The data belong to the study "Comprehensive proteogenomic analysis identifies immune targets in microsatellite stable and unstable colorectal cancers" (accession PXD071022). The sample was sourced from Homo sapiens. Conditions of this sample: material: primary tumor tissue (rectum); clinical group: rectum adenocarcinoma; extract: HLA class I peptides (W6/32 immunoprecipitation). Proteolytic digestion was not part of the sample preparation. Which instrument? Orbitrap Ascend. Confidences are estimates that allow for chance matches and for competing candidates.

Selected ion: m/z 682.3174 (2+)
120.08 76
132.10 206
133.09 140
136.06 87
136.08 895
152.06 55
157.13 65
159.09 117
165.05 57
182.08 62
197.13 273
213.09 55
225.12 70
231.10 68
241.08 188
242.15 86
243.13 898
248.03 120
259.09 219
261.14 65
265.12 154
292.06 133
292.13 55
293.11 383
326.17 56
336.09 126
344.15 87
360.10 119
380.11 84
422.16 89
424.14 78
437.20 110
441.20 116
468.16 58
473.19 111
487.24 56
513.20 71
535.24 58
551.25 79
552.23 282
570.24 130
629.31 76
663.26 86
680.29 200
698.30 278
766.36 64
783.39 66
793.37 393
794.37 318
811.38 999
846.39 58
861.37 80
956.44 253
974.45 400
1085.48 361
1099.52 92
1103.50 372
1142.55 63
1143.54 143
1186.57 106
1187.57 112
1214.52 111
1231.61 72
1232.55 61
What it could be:
1. QPIDDEIYEEL	0.99
Mods: none; Theoretical neutral mass: 1362.6191 Da; Error: +0.8 ppm; Matched intensity: 74%; Cleavages seen: 5 of 10; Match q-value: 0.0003; From protein: Src kinase-associated phosphoprotein 2 (SKAP2, O75563); Protein positions: 254-264; Observed mass: 1362.620 Da
Interpreted peaks: 132.10 [y1], 136.08 [imm Y], 231.10 [internal EE-CO], 241.08 [internal EE-H2O], 243.13 [y2-H2O], 259.09 [internal EE], 261.14 [y2], 265.12 [internal YE-CO], 293.11 [internal YE], 326.17 [internal PID], 344.15 [internal IDD], 360.10 [internal DDE], 422.16 [internal YEE], 437.20 [b4-NH3], 441.20 [internal PIDD], 473.19 [internal IDDE], 535.24 [y4-H2O], 551.25 [b5-H2O], 552.23 [b5-NH3], 570.24 [internal PIDDE], 680.29 [b6-H2O], 698.30 [b6], 783.39 [a7], 793.37 [b7-H2O], 794.37 [b7-NH3], 811.38 [b7], 956.44 [b8-H2O], 974.45 [b8], 1085.48 [b9-H2O], 1103.50 [b9], 1214.52 [b10-H2O], 1232.55 [b10]